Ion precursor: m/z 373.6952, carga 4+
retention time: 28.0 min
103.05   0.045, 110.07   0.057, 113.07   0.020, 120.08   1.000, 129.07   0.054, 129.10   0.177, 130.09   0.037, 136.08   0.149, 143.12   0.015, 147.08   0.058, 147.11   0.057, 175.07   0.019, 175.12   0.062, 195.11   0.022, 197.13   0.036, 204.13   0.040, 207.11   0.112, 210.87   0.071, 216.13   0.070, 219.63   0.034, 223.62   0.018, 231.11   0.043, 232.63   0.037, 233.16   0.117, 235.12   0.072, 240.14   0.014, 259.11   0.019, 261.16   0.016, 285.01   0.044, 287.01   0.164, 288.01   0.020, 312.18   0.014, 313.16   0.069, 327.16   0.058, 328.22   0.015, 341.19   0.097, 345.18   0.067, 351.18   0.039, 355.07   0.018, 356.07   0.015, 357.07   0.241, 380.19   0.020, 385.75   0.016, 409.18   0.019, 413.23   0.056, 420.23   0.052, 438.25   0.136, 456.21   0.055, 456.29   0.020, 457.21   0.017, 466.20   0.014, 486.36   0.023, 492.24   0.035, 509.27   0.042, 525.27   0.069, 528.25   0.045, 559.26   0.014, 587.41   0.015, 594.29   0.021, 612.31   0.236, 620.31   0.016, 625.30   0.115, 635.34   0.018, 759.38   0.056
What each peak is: imm(H) = 110.07; imm(F) = 120.08; y1-H2O = 129.10; y1-NH3 = 130.09; internal SS-CO = 147.08; y1 = 147.11; internal SS = 175.07; y2 = 204.13; b2 = 216.13; y4²⁺ = 219.63; internal LF-CO = 233.16; internal PH = 235.12; internal LF = 261.16; b3-H2O = 327.16; y3 = 341.19; b3 = 345.18; y7²⁺ = 380.19; internal SSPH = 409.18; y4-H2O = 420.23; y4 = 438.25; b4 = 492.24; y5 = 525.27; y6-H2O = 594.29; y6 = 612.31; b5 = 620.31; y7 = 759.38
Suggested sequence: SKEFQLFSSPHGK 99%
Theoretical neutral mass: 1490.7518 Da | Mass error: -0.1 ppm | Cleavages seen: 11 of 12 | Protein's organism: Homo sapiens | Stretches of unproven order: S1-K2

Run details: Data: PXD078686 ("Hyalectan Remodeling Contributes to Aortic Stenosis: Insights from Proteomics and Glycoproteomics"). Species sampled: Homo sapiens. The sample: material: aortic valve leaflet; extract: 4 M guanidine hydrochloride extract (core matrisome), deglycosylated. Proteins were subjected to digestion with trypsin. Which instrument and fragmentation? Q Exactive HF and HCD.